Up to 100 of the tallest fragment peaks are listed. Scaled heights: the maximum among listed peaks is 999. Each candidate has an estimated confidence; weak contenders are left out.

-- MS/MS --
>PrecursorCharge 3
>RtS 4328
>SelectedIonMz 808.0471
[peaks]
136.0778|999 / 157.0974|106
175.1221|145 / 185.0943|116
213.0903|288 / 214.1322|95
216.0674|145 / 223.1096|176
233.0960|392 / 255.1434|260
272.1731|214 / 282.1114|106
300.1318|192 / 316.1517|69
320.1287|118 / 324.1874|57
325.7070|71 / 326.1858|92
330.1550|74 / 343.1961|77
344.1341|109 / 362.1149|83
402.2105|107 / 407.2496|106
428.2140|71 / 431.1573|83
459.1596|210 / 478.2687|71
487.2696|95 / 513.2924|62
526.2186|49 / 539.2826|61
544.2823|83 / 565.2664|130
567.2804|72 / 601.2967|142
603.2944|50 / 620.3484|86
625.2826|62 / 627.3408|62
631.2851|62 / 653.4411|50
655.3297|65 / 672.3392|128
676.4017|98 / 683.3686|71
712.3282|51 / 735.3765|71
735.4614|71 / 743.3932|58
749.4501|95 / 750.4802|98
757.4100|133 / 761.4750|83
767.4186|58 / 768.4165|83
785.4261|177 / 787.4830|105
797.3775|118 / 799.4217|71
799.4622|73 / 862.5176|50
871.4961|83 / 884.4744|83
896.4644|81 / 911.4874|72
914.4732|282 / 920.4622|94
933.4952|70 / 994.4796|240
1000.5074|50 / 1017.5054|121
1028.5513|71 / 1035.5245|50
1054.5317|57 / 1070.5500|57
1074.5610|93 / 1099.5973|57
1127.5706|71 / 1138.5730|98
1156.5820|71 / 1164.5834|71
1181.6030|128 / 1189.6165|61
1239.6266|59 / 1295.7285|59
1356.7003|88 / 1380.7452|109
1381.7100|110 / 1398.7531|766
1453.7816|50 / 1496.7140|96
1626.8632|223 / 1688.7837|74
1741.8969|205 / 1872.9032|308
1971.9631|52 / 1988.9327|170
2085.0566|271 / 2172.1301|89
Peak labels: 175.1221 [y1], 272.1731 [y2], 487.2696 [y4], 601.2967 [y5], 672.3392 [y6], 785.4261 [y7], 914.4732 [y8], 1070.5500 [y9], 1398.7531 [y12], 1626.8632 [y14], 1741.8969 [y15], 1872.9032 [y16], 994.4796 [y17++], 255.1434 [y2-NH3], 767.4186 [y7-H2O], 896.4644 [y8-H2O], 1181.6030 [y10-NH3], 1380.7452 [y12-H2O], 1381.7100 [y12-NH3], 233.0960 [b2-H2O], 320.1287 [b3-H2O], 223.1096 [a2], 157.0974 [int(SP-CO)], 185.0943 [int(SP)], 316.1517 [int(LDS)], 428.2140 [int(ELAN)], 459.1596 [int(PDMD)], 136.0778 [immonium Y]
First choice: YSSPDMDLDSLQRELANQSPR
ID confidence: 99%
Alternatives: none in contention
Modifications: none
Chemical formula: C100H160N30O38S
Monoisotopic mass: 2421.1231 Da
Explained intensity: 49%
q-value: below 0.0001
From protein: DUF3073 domain-containing protein (Cgl2582, Q8NMJ1)
Residues: 19-39
Taxon: Corynebacterium glutamicum
Precursor neutral mass: 2421.119 Da
Residues the ladder does not order: Y1-P4, L8-D9, S10-Q12, Q18-S19

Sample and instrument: Sample origin: Corynebacterium glutamicum ATCC 13032. Digestion enzyme: trypsin. Spectra were acquired on TripleTOF 6600.